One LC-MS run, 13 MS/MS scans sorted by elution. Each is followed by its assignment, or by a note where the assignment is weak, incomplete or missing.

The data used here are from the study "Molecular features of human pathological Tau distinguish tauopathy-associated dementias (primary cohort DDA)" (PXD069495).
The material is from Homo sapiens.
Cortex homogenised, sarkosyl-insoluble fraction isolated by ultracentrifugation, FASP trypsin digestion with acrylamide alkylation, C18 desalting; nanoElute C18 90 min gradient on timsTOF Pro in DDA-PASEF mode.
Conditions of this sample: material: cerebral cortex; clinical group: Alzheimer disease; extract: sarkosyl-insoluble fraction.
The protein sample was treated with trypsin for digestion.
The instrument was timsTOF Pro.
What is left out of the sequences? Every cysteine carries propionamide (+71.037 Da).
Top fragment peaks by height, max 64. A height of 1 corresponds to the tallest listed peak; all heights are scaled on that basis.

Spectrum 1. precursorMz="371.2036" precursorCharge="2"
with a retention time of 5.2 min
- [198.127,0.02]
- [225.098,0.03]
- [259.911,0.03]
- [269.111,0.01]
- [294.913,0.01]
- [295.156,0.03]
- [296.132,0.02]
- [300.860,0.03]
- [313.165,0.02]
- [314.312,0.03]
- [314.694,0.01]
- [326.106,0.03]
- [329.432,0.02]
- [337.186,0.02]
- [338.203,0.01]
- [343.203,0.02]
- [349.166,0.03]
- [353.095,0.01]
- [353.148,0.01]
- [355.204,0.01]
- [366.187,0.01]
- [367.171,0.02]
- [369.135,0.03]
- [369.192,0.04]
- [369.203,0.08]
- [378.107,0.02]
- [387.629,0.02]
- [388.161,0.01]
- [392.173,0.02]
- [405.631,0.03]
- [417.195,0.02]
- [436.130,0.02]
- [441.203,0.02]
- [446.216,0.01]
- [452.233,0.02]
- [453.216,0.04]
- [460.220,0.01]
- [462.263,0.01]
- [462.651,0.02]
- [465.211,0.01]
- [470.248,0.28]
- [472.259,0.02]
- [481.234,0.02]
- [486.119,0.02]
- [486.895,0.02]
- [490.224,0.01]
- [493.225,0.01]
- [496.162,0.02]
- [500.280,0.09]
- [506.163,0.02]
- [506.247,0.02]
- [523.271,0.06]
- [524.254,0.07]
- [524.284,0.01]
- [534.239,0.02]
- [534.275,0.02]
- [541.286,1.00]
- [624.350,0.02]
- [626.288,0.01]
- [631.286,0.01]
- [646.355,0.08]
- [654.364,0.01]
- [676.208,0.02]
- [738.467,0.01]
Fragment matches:
369.203 → y3 +GHR
470.248 → y4 +T
541.286 → y5 +A
654.364 → y6 +L
295.156 → y2-NH3
452.233 → y4-H2O
453.216 → y4-NH3
523.271 → y5-H2O
524.254 → y5-NH3
355.204 → b4-H2O
367.171 → int ATGH
Shortlist:
1) SLATGHR	98%

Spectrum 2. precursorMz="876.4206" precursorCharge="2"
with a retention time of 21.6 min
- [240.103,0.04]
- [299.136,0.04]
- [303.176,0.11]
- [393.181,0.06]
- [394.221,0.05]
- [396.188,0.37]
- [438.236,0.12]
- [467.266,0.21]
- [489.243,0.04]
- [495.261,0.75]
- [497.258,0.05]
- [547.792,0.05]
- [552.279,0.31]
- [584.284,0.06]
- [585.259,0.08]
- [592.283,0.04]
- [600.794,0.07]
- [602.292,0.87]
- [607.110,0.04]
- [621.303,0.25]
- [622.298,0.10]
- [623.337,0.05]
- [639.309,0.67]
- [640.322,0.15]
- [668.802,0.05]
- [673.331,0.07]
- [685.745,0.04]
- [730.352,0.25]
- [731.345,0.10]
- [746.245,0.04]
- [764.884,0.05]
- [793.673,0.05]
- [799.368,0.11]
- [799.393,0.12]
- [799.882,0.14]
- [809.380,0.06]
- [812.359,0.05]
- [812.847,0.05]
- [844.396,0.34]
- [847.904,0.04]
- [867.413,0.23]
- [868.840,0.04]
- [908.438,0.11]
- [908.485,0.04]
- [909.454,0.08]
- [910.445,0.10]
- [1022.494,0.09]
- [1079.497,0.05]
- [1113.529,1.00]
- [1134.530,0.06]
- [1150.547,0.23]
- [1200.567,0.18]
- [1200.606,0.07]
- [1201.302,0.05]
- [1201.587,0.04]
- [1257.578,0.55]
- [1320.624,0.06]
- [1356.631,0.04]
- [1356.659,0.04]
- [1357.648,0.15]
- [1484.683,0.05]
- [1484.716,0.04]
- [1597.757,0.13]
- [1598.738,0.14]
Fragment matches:
303.176 → y3 +AGR
489.243 → y5 +GE
602.292 → y6 +P(+15.99)
673.331 → y7 +A
730.352 → y8 +G
844.396 → y9 +N
1113.529 → y12 +P(+15.99)GV
1200.567 → y13 +S
600.794 → y13 2+
1257.578 → y14 +G
1356.659 → y15 +V
1484.716 → y17 +GA
1597.757 → y18 +P(+15.99)
799.393 → y18 2+
847.904 → y19 2+ +P
396.188 → b5
495.261 → b6 +V
552.279 → b7 +G
639.309 → b8 +S
809.380 → b10 +P(+15.99)G
908.438 → b11 +V
1022.494 → b12 +N
1079.497 → b13 +G
1150.547 → b14 +A
1320.624 → b16 +P(+15.99)G
584.284 → y6-H2O
585.259 → y6-NH3
621.303 → b8-H2O
467.266 → a6
867.413 → parent-H2O 2+
299.136 → int GAP(+15.99)G
438.236 → int PP(+15.99)GAV
Shortlist:
1) GPP(+15.99)GAVGSP(+15.99)GVNGAP(+15.99)GEAGR	75%

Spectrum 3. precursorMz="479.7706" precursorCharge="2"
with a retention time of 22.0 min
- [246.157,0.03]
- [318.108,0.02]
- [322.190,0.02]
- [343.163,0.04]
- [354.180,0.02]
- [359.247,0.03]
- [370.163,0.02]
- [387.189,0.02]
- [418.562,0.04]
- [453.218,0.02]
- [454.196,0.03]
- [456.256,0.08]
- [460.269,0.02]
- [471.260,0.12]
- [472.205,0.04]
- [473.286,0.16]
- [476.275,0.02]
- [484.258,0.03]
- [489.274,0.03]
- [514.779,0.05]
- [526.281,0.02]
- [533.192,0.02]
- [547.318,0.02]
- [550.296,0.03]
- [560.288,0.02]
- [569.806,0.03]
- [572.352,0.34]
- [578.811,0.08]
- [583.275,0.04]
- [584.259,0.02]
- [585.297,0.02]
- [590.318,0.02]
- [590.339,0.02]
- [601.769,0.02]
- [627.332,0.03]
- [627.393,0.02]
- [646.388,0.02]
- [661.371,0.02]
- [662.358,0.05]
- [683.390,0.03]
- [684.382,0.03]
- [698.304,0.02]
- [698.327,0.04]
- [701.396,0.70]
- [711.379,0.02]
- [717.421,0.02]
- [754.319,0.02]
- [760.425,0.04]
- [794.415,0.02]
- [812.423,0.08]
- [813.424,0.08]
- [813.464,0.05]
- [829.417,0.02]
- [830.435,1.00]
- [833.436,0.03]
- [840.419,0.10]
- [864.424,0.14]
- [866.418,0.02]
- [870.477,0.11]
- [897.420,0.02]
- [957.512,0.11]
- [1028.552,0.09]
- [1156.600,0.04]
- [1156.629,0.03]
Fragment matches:
246.157 → y2 +AR
359.247 → y3 +I
473.286 → y4 +N
572.352 → y5 +V
701.396 → y6 +E
830.435 → y7 +E
387.189 → b3 +KEE
456.256 → y4-NH3
683.390 → y6-H2O
812.423 → y7-H2O
370.163 → b3-NH3
583.275 → b5-NH3
471.260 → parent-NH3 2+
343.163 → int EVN
472.205 → int EEVN
813.424 → y7-H2O isotope
Shortlist:
1) KEEVNIAR	99%

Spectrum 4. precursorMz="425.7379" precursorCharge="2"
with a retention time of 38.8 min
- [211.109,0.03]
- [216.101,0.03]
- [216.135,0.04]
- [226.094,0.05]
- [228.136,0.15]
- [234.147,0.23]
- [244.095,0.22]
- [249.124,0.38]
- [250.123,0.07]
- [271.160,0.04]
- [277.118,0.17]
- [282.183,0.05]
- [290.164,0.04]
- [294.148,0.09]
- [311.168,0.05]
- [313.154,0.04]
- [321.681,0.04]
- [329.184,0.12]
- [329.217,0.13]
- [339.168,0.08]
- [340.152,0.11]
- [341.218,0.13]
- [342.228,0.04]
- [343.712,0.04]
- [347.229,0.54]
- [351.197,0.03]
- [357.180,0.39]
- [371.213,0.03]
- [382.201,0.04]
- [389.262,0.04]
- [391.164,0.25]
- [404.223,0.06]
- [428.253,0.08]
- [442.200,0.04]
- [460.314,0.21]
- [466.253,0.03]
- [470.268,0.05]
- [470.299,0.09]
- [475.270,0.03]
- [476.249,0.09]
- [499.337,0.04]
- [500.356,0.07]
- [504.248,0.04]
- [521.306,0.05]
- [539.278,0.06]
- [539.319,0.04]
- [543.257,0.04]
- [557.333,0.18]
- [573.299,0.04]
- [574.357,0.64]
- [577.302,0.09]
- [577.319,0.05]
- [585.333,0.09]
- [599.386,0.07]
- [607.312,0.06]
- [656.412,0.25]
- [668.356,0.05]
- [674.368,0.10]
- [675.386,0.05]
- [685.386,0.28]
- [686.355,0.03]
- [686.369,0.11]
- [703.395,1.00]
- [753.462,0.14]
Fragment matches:
234.147 → y2 +SK
347.229 → y3 +L
460.314 → y4 +L
574.357 → y5 +N
703.395 → y6 +E
277.118 → b2 +FE
391.164 → b3 +N
504.248 → b4 +L
216.135 → y2-H2O
329.217 → y3-H2O
557.333 → y5-NH3
685.386 → y6-H2O
686.369 → y6-NH3
686.355 → b6-H2O
249.124 → a2
476.249 → a4
216.101 → int EN-CO
228.136 → int NL
244.095 → int EN
339.168 → int ENL-H2O
341.218 → int NLL
357.180 → int ENL
428.253 → int NLLS
Shortlist:
1) FENLLSK	98%

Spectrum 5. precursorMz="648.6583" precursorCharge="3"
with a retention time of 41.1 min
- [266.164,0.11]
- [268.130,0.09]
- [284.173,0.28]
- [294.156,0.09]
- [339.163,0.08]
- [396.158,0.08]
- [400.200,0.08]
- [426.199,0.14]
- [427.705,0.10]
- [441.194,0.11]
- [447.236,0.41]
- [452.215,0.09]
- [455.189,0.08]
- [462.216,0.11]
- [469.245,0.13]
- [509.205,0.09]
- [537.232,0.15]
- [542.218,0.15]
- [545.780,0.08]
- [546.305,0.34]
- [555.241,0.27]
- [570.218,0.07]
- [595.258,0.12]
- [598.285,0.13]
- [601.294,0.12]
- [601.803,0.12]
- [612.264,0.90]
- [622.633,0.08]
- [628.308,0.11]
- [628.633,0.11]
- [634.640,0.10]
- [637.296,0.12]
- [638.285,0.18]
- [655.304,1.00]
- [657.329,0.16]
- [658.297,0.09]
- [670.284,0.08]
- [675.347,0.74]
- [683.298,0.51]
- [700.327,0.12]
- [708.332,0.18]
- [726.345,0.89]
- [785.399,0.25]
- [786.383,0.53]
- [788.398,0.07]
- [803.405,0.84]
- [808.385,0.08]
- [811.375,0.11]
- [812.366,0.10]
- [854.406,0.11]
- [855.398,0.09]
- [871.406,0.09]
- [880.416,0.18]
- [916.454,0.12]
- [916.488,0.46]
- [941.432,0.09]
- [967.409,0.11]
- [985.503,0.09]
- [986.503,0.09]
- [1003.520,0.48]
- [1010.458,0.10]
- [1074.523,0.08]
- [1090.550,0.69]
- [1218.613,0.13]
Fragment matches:
284.173 → y2 +HK
447.236 → y3 +Y
546.305 → y4 +V
675.347 → y5 +E
803.405 → y6 +Q
916.488 → y7 +L
1003.520 → y8 +S
1090.550 → y9 +S
545.780 → y9 2+
1218.613 → y10 +Q
808.385 → y15 2+
880.416 → y17 2+ +GS
469.245 → b6
598.285 → b7 +E
655.304 → b8 +G
726.345 → b9 +A
854.406 → b10 +Q
941.432 → b11 +S
266.164 → y2-H2O
657.329 → y5-H2O
785.399 → y6-H2O
786.383 → y6-NH3
985.503 → y8-H2O
986.503 → y8-NH3
601.294 → y10-NH3 2+
871.406 → y17-H2O 2+
637.296 → b8-H2O
708.332 → b9-H2O
1010.458 → b12-H2O
400.200 → int VYH
Shortlist:
1) AIGSAS(-18.01)EGAQSSLQEVYHK	45%
2) AIGSASE(-18.01)GAQSSLQEVYHK	30%
3) AIGS(-18.01)ASEGAQSSLQEVYHK	10%

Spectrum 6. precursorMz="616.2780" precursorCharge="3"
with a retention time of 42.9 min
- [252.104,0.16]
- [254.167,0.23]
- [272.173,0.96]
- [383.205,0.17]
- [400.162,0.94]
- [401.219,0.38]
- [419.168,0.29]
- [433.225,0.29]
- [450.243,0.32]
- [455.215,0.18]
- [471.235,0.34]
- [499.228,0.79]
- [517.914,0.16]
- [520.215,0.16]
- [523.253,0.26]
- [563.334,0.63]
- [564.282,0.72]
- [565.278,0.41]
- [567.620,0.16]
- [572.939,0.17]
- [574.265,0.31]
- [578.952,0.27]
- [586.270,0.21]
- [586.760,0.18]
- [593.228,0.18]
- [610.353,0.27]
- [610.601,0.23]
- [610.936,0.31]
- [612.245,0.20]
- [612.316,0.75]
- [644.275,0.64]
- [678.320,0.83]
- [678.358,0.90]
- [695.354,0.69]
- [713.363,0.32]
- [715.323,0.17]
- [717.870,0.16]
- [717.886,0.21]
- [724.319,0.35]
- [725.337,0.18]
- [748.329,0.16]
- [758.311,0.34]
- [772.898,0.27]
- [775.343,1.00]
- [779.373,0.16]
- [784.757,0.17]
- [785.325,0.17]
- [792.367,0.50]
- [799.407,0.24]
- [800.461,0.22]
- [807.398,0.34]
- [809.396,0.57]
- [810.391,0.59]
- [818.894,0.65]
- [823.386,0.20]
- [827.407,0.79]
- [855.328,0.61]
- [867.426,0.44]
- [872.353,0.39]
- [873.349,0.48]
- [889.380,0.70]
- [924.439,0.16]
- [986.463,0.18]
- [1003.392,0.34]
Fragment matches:
272.173 → y2 +PR
401.219 → y3 +E
564.282 → y4 +Y
678.320 → y5 +N
775.343 → y6 +N(-17.03)
889.380 → y7 +N
400.162 → b3 +FDH
499.228 → b4 +V
612.316 → b5 +I
713.363 → b6 +T
827.407 → b7 +N
383.205 → y3-H2O
758.311 → y6-NH3
872.353 → y7-NH3
1003.392 → y8-NH3
715.323 → y12-H2O 2+
695.354 → b6-H2O
809.396 → b7-H2O
810.391 → b7-NH3
471.235 → a4
799.407 → a7
610.601 → parent-NH3 3+
610.936 → parent-NH3 3+ isotope
Shortlist:
1) FDHVITNMNN(-17.03)NYEPR	45%
2) FDHVITNMN(-17.03)NNYEPR	30%

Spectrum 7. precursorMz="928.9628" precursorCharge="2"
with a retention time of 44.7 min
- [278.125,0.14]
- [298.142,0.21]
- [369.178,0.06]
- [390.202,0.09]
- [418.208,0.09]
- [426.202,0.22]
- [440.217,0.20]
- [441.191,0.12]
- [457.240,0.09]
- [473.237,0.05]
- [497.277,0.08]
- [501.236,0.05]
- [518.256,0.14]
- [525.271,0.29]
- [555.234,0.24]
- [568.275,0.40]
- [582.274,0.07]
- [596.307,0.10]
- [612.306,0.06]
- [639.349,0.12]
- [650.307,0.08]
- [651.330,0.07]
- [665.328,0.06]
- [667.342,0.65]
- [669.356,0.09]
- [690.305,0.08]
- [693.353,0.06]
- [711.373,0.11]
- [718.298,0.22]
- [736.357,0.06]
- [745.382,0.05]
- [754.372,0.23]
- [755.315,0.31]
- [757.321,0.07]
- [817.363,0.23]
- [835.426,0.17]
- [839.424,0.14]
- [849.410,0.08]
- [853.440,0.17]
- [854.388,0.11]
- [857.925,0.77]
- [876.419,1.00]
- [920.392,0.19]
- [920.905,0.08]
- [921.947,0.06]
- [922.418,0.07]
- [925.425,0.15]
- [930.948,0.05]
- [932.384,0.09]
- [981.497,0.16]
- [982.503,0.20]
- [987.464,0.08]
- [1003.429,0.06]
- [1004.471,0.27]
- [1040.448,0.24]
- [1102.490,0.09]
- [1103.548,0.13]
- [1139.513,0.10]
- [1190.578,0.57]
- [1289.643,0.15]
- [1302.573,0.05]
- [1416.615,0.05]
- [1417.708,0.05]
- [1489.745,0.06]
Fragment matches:
390.202 → y3 +QDK
518.256 → y4 +Q
665.328 → y5 +F
876.419 → y7 +PN
1004.471 → y8 +Q
1103.548 → y9 +V
1190.578 → y10 +S
1289.643 → y11 +V
1417.708 → y12 +Q
857.925 → y15 2+ +PEA
369.178 → b4
440.217 → b5 +A
568.275 → b6 +Q
667.342 → b7 +V
754.372 → b8 +S
853.440 → b9 +V
981.497 → b10 +Q
501.236 → y4-NH3
987.464 → y8-NH3
849.410 → y15-NH3 2+
650.307 → b7-NH3
736.357 → b8-H2O
835.426 → b9-H2O
639.349 → a7
298.142 → int APE
525.271 → int PEAQV
Shortlist:
1) AAPEAQVSVQPNFQQDK	99%

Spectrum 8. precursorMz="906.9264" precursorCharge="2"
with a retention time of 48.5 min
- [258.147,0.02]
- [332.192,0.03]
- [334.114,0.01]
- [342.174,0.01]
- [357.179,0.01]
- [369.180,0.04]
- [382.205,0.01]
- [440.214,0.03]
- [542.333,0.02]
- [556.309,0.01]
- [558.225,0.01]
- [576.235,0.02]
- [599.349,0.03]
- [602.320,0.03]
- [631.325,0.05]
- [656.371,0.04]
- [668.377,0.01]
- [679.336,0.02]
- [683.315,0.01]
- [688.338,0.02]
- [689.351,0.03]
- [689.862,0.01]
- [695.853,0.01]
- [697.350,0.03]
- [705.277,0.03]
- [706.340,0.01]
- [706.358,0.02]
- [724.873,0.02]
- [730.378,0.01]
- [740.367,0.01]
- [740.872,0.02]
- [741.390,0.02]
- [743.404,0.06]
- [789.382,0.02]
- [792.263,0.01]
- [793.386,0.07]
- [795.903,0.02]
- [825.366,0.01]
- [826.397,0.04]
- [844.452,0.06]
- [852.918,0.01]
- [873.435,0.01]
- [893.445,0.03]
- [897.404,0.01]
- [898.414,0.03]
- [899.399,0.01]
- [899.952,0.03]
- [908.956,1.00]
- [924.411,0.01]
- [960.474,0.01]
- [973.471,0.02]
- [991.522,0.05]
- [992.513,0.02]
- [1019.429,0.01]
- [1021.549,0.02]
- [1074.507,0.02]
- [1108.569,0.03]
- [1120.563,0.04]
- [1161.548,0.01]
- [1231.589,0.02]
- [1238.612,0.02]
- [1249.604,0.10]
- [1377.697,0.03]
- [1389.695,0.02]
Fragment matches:
602.320 → y5
730.378 → y6 +Q
893.445 → y7 +Y
1021.549 → y8 +K
1108.569 → y9 +S
740.367 → y12 2+ +LEE
576.235 → b5
705.277 → b6 +E
789.382 → y13-NH3 2+
558.225 → b5-H2O
898.414 → parent-NH3 2+
740.872 → y12 2+ isotope
Shortlist:
1) MSDLEESKYQNAELR	90%

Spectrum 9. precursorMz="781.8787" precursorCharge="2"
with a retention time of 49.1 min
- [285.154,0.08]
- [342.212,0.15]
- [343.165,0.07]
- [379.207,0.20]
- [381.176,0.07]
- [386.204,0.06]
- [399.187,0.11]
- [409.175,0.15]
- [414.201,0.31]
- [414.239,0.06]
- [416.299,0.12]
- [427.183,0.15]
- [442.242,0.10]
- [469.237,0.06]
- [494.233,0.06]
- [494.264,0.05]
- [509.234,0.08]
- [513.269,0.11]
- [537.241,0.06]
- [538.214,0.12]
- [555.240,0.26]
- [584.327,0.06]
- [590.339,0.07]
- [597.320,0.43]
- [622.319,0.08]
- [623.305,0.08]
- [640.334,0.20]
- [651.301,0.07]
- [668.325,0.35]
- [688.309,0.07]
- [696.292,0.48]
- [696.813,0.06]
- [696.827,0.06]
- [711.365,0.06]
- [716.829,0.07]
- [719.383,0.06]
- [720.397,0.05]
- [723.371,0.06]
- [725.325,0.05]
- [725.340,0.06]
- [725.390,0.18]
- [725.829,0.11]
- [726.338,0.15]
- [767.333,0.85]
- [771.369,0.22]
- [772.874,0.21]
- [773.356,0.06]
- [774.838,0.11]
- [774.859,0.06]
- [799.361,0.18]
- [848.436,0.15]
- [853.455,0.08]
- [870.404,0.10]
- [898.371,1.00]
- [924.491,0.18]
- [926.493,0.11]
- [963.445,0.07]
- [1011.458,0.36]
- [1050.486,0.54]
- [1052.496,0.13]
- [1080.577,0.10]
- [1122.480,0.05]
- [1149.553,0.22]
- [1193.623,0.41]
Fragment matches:
416.299 → y3 +LKR
590.339 → y4 +C
719.383 → y5 +E
848.436 → y6 +E
963.445 → y7 +D
1050.486 → y8 +S
1149.553 → y9 +V
696.827 → y11 2+ +NE
725.340 → y12 2+ +G
285.154 → b3 +LGN
414.201 → b4 +E
513.269 → b5 +V
688.309 → y11-NH3 2+
716.829 → y12-NH3 2+
386.204 → a4
772.874 → parent-H2O 2+
773.356 → parent-NH3 2+
Shortlist:
1) LGNEVSDEECLKR	99%

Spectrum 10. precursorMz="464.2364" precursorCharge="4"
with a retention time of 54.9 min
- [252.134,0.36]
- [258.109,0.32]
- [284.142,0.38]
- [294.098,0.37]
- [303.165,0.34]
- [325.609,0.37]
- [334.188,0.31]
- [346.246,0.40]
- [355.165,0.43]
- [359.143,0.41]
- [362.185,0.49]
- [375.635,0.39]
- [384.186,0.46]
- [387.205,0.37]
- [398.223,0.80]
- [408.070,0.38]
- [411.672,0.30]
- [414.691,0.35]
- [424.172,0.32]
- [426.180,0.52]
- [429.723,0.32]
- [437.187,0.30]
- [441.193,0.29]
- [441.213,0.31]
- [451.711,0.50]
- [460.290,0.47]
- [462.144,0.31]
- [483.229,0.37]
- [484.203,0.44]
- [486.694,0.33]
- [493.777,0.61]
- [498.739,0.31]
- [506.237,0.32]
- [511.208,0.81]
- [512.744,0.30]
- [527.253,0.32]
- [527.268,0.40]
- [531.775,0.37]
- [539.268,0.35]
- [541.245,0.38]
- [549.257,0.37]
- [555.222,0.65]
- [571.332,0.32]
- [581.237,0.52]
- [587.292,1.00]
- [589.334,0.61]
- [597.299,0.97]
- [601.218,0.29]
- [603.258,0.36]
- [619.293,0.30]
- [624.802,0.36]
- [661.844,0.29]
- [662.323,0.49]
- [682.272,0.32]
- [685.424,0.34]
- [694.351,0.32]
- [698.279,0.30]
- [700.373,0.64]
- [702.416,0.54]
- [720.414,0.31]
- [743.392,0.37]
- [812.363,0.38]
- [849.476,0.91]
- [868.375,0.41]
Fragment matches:
346.246 → y3 +AKK
460.290 → y4 +N
589.334 → y5 +E
702.416 → y6 +L
849.476 → y7 +F
493.777 → y8 2+ +H
743.392 → y13 2+
426.180 → b5
555.222 → b6 +E
868.375 → b9 +AEI
258.109 → int GEA
355.165 → int PGEA
398.223 → int IHF
484.203 → int PGEAE
Shortlist:
1) GMT(-18.01)PGEAEIHFLENAKK	60%
2) GMTPGEAE(-18.01)IHFLENAKK	10%
3) GMTPGE(-18.01)AEIHFLENAKK	10%

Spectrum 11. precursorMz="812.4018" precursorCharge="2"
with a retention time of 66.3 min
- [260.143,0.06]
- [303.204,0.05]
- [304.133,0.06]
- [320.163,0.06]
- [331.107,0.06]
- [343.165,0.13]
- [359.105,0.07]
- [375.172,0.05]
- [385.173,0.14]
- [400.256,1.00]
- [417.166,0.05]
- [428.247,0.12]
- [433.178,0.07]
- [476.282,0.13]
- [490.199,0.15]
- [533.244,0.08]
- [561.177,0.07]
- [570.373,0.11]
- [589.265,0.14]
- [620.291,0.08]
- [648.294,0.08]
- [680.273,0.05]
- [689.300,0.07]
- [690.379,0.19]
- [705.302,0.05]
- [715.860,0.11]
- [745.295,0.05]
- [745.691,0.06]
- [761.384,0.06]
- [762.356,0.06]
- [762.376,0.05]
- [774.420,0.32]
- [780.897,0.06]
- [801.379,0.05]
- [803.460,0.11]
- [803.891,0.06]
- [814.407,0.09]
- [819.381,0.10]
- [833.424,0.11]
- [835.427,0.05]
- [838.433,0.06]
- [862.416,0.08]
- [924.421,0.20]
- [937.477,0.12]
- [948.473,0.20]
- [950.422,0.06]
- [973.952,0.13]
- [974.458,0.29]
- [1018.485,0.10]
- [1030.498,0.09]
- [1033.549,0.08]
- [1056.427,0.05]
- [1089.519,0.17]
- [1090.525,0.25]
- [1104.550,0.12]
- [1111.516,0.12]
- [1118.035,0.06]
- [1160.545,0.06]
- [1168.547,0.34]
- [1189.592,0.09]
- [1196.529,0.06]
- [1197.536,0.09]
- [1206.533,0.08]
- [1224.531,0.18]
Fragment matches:
303.204 → y3 +VGK
400.256 → y4 +P
774.420 → y8
937.477 → y9 +Y
1111.516 → y10 +C
1168.547 → y11 +G
343.165 → b4
1224.531 → b12
1104.550 → y11-CH4SO
1160.545 → b12-CH4SO
1206.533 → b12-H2O
803.891 → parent-NH3 2+
375.172 → int GM(+15.99)GI
Shortlist:
1) GLGDLGCYGM(+15.99)GIPVGK	90%

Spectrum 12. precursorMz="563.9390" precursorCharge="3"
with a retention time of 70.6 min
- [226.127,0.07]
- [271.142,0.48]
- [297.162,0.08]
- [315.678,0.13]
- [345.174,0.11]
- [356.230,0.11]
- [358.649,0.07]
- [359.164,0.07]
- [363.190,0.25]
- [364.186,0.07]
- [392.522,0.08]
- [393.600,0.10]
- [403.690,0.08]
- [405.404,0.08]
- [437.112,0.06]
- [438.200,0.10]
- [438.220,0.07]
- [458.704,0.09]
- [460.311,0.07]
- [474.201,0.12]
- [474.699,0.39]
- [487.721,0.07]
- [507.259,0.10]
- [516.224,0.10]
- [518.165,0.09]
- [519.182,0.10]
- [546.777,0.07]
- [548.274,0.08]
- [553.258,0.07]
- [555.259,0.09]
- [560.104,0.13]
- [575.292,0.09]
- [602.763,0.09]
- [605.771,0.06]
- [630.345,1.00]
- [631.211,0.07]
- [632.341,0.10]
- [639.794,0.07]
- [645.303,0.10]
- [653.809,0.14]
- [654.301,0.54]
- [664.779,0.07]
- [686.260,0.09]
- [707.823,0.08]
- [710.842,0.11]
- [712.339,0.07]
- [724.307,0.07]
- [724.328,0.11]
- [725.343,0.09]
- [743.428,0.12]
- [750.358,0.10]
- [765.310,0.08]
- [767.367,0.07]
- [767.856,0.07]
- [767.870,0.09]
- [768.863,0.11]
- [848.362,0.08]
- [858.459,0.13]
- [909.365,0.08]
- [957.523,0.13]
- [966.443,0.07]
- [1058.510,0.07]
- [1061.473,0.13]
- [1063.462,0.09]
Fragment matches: -
Shortlist: unassigned

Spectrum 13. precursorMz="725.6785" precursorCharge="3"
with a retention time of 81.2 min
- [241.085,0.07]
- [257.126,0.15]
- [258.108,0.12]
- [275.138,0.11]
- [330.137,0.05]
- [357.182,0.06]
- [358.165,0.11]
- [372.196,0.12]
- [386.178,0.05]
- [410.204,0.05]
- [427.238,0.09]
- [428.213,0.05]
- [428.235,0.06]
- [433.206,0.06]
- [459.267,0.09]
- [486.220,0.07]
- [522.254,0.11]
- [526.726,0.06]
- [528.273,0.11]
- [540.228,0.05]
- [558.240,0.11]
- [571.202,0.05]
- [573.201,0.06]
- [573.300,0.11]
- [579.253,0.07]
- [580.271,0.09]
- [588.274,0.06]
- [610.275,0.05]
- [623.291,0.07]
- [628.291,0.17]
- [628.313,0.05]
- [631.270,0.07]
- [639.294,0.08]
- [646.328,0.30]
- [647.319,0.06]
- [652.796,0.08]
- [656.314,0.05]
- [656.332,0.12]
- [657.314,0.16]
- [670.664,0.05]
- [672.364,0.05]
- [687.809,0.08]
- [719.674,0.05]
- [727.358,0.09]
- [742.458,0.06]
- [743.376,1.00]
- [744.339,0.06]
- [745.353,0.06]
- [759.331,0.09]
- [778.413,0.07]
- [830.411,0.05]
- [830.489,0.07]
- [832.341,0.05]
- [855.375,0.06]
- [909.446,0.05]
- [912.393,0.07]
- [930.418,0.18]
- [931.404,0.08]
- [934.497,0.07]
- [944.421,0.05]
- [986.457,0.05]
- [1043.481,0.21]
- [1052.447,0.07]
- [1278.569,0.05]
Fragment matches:
275.138 → y2 +QQ
573.300 → y5 +QAV
672.364 → y6 +V
528.273 → b5
657.314 → b6 +E
744.339 → b7 +S
930.418 → b9 +EG
1043.481 → b10 +L
257.126 → y2-H2O
258.108 → y2-NH3
357.182 → y3-NH3
428.213 → y4-NH3
639.294 → b6-H2O
855.375 → b8-H2O
912.393 → b9-H2O
719.674 → parent-H2O 3+
358.165 → int EDL
486.220 → int EEVQ
Shortlist:
1) VAEDLESEGLMAEEVQAVQQ	90%